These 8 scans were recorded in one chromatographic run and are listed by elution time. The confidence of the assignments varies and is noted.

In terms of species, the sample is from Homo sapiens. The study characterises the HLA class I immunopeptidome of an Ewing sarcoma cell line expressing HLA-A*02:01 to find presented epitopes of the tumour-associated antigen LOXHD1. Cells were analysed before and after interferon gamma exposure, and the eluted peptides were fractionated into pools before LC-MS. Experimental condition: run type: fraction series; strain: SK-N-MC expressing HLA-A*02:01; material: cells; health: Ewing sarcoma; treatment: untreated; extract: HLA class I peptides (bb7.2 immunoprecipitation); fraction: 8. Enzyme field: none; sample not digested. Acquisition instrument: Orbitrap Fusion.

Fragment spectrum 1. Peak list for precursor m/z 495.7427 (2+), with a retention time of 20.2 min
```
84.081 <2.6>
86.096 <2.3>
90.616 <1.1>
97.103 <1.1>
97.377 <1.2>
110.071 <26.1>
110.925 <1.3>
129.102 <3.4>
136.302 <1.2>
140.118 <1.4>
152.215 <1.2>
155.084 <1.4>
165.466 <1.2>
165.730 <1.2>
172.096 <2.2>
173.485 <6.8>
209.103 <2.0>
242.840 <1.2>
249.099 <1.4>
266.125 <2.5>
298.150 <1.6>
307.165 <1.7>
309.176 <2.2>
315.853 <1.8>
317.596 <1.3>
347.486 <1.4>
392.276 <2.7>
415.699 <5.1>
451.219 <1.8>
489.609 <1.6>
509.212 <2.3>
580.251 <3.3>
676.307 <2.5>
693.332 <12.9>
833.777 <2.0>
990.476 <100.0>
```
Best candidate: HQQDAIHAA [fairly high]
Modifications: none
Calculated monoisotopic mass: 989.4679 Da
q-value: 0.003
Protein match: Atrophin-1 (ATN1, P54259)
Measured neutral mass: 989.471 Da
Order not shown by the fragments: H1-Q2, Q3-D4
Fragment annotation: {"298.150": "y_3+ +HAA", "266.125": "b_2+ +HQ", "509.212": "b_4+ +QD", "580.251": "b_5+ +A", "693.332": "b_6+ +I", "415.699": "b_7++ +H", "451.219": "b_8++ +A", "249.099": "b_2-NH3+", "676.307": "b_6-NH3+", "990.476": "prec+", "86.096": "imm(L/I)", "110.071": "imm(H)"}

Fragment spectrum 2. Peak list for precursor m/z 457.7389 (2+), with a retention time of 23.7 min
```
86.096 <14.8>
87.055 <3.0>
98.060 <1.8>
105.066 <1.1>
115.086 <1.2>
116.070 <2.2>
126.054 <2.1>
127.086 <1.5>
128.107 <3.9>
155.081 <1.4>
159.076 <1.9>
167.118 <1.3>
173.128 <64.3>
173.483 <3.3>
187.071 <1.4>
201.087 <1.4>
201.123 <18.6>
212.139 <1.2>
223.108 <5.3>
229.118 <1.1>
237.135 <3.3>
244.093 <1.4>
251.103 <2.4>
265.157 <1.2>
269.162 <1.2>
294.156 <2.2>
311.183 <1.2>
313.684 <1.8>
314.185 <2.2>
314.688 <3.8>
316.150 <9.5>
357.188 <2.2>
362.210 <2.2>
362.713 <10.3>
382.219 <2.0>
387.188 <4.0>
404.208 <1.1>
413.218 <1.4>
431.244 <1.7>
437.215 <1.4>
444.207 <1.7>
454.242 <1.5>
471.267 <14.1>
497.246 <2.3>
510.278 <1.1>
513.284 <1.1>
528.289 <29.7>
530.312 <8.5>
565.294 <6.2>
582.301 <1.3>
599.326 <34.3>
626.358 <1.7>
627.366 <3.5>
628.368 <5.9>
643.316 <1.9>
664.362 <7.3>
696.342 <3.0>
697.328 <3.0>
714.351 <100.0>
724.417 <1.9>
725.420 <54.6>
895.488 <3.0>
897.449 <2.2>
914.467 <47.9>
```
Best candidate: SIDAGPRQA [fairly high]
Modifications: none
Calculated monoisotopic mass: 913.4617 Da
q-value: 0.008
Protein match: Disks large-associated protein 4 (DLGAP4, Q9Y2H0)
Measured neutral mass: 913.463 Da
Order not shown by the fragments: S1-I2, P6-Q8
Fragment annotation: {"471.267": "y_4+", "528.289": "y_5+ +G", "599.326": "y_6+ +A", "714.351": "y_7+ +D", "201.123": "b_2+ +SI", "316.150": "b_3+ +D", "387.188": "b_4+ +A", "444.207": "b_5+ +G", "413.218": "b_8++ +PRQ", "201.087": "y_2-NH3+", "357.188": "y_3-NH3+", "454.242": "y_4-NH3+", "582.301": "y_6-NH3+", "696.342": "y_7-H2O+", "697.328": "y_7-NH3+", "404.208": "b_8-H2O++", "173.128": "a_2+", "914.467": "prec+", "127.086": "internal GP-CO", "155.081": "internal GP", "159.076": "internal DA-CO", "187.071": "internal DA", "229.118": "internal ID", "244.093": "internal DAG", "311.183": "internal GPR", "382.219": "internal PRQ", "86.096": "imm(L/I)"}

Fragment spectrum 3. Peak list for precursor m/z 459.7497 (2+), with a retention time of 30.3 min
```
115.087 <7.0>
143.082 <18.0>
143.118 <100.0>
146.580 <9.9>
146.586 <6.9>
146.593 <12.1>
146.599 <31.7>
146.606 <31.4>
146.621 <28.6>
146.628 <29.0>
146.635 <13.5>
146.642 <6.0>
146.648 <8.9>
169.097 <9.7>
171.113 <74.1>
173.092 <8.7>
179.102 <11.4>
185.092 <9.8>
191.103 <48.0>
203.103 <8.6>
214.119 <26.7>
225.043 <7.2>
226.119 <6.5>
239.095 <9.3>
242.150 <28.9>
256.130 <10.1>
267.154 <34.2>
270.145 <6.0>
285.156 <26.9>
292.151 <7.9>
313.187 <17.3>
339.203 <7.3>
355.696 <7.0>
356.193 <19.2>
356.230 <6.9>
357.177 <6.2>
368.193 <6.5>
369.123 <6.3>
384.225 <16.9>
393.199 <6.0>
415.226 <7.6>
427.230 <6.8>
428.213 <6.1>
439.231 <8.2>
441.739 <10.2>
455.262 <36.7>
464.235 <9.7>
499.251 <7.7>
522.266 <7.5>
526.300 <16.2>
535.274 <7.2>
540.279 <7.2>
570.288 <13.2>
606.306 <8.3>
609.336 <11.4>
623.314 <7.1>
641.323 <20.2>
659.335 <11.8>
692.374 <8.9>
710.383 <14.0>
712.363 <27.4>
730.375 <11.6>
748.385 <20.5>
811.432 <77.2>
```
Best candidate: AVAAAAATTTA [high]
Modifications: none
Calculated monoisotopic mass: 917.4818 Da
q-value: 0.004
Protein match: UV excision repair protein RAD23 homolog B (RAD23B, P54727)
Measured neutral mass: 917.485 Da
Order not shown by the fragments: A1-V2, T10-A11
Fragment annotation: {"191.103": "y_2+ +TA", "292.151": "y_3+ +T", "393.199": "y_4+ +T", "464.235": "y_5+ +A", "535.274": "y_6+ +A", "606.306": "y_7+ +A", "748.385": "y_9+ +AA", "171.113": "b_2+ +AV", "242.150": "b_3+ +A", "313.187": "b_4+ +A", "384.225": "b_5+ +A", "455.262": "b_6+ +A", "526.300": "b_7+ +A", "173.092": "y_2-H2O+", "659.335": "y_8-H2O+", "730.375": "y_9-H2O+", "609.336": "b_8-H2O+", "710.383": "b_9-H2O+", "811.432": "b_10-H2O+", "143.118": "a_2+", "356.230": "a_5+", "115.087": "internal AA-CO", "143.082": "internal AA", "185.092": "internal TT-H2O", "203.103": "internal TT", "214.119": "internal AAA", "285.156": "internal AAAA"}

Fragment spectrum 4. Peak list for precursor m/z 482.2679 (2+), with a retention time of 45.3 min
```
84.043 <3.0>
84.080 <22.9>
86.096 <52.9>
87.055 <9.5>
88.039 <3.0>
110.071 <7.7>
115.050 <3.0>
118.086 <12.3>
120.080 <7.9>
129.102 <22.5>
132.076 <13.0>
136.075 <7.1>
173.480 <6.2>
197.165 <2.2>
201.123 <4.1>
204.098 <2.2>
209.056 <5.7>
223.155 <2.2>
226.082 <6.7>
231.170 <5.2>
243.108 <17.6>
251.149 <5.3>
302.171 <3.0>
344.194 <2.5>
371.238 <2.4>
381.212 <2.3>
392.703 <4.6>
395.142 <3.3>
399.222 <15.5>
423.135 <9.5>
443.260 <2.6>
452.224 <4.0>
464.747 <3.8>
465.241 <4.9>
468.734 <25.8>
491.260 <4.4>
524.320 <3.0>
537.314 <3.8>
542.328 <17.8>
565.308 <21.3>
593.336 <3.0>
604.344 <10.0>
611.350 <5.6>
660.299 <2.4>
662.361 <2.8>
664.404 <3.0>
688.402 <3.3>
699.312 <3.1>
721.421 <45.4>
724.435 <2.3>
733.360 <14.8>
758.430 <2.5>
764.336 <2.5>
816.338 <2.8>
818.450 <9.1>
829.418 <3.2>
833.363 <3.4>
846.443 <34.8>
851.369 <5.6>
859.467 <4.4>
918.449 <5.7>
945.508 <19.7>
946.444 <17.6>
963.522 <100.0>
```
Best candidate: NQGGKTFIV [medium]
Measured neutral mass: 962.521 Da
Fragment annotation: {"118.086": "y_1+ +V", "231.170": "y_2+ +I", "664.404": "y_6+", "721.421": "y_7+ +G", "243.108": "b_2+ +NQ", "733.360": "b_7+", "846.443": "b_8+ +I", "226.082": "b_2-NH3+", "829.418": "b_8-NH3+", "87.055": "a_1+", "818.450": "a_8+", "963.522": "prec+", "344.194": "internal GGKT", "84.043": "imm(Q-NH3)", "84.080": "imm(K-NH3)", "86.096": "imm(L/I)", "120.080": "imm(F)"}

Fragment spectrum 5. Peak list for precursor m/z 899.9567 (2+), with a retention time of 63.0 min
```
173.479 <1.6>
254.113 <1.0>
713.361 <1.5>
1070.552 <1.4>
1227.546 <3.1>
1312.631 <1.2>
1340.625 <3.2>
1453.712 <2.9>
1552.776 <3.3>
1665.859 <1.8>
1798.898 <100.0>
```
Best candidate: no reliable match
Measured neutral mass: 1797.899 Da

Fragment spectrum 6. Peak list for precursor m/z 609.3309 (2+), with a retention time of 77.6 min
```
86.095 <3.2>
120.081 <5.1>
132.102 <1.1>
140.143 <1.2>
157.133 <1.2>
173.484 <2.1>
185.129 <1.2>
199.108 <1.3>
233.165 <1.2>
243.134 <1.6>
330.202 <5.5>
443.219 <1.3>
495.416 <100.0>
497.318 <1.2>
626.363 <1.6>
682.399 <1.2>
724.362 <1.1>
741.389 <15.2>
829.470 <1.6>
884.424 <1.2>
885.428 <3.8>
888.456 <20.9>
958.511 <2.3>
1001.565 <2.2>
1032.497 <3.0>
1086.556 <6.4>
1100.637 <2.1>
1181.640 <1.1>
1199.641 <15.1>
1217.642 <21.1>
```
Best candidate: RQVLEDFPTI [fairly high]
Modifications: none
Calculated monoisotopic mass: 1216.6452 Da
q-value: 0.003
Protein match: Squalene synthase (FDFT1, P37268)
Measured neutral mass: 1216.647 Da
Order not shown by the fragments: R1-L4, P8-T9
Fragment annotation: {"132.102": "y_1+ +I", "330.202": "y_3+ +PT", "497.318": "b_4+", "626.363": "b_5+ +E", "741.389": "b_6+ +D", "888.456": "b_7+ +F", "1086.556": "b_9+ +PT", "724.362": "b_6-NH3+", "86.095": "imm(L/I)", "120.081": "imm(F)"}

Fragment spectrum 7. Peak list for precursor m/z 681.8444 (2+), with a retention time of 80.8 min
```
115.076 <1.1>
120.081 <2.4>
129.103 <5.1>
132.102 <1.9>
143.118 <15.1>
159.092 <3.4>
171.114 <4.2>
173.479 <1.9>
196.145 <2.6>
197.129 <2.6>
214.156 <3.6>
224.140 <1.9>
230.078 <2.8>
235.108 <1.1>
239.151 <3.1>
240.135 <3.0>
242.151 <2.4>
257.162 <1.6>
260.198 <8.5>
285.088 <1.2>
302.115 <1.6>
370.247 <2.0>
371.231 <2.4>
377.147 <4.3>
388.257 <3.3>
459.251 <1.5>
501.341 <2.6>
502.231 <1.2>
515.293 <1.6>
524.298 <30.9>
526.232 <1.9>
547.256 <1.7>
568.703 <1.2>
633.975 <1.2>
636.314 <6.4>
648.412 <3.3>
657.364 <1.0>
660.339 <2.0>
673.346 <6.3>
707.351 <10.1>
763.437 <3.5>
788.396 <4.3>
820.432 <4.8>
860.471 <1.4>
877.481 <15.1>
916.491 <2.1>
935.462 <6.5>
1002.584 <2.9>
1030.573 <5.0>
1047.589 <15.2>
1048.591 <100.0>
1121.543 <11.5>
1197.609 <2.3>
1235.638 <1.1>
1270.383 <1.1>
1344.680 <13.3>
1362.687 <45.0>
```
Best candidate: QLWDIAGQERF [fairly high]
Modifications: none
Calculated monoisotopic mass: 1361.6728 Da
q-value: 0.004
Measured neutral mass: 1361.674 Da
Order not shown by the fragments: Q1-L2, G7-R10
Fragment annotation: {"636.314": "y_5+", "707.351": "y_6+ +A", "820.432": "y_7+ +I", "935.462": "y_8+ +D", "1121.543": "y_9+ +W", "242.151": "b_2+ +QL", "1197.609": "b_10+", "224.140": "b_2-H2O+", "526.232": "b_4-NH3+", "214.156": "a_2+", "1362.687": "prec+", "120.081": "imm(F)", "159.092": "imm(W)"}

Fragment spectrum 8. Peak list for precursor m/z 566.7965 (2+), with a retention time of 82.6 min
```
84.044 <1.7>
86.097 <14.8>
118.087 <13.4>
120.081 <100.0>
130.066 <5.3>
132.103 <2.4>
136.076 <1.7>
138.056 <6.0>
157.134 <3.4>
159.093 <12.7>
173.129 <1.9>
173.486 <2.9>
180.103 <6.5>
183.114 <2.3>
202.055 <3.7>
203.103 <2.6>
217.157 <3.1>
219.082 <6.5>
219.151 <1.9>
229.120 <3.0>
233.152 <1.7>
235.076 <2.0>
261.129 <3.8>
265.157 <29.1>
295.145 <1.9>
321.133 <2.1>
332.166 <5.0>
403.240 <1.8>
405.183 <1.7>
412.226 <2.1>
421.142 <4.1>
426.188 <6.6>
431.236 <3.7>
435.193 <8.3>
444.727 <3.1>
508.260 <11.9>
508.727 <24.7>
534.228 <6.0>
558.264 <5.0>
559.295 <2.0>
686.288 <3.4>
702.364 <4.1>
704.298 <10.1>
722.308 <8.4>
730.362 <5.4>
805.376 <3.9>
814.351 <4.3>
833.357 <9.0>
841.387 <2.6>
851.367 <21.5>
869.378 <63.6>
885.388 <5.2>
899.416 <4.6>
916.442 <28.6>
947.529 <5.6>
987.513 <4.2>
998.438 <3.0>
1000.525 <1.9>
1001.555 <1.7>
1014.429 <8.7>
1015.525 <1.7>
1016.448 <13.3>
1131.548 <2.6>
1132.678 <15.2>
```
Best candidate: AM[Oxidation]LVQGNWVV [high]
Modifications: oxidation on M2
Calculated monoisotopic mass: 1131.5747 Da
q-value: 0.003
Protein match: DNA-directed RNA polymerase III subunit RPC5 (POLR3E, Q9NVU0)
Measured neutral mass: 1131.578 Da
Order not shown by the fragments: A1-M2, G6-N7
Fragment annotation: {"118.087": "y_1+ +V", "217.157": "y_2+ +V", "403.240": "y_3+ +W", "702.364": "y_6+ +QGN", "219.082": "b_2+ +AM[Oxidation]", "332.166": "b_3+ +L", "431.236": "b_4+ +V", "559.295": "b_5+ +Q", "730.362": "b_7+ +GN", "916.442": "b_8+ +W", "899.416": "b_8-NH3+", "84.044": "imm(Q-NH3)", "86.097": "imm(L/I)", "159.093": "imm(W)"}
Looks chimeric with: IM[Oxidation]SGESTFFV, 2+, precursor 567.26. Ions: b_2+ 261.129, y_2+ 265.157, b_4+ 405.183, y_3+ 412.226, b_5+ 534.228, b_7+ 722.308, b_8+ 869.378, b_9+ 1016.448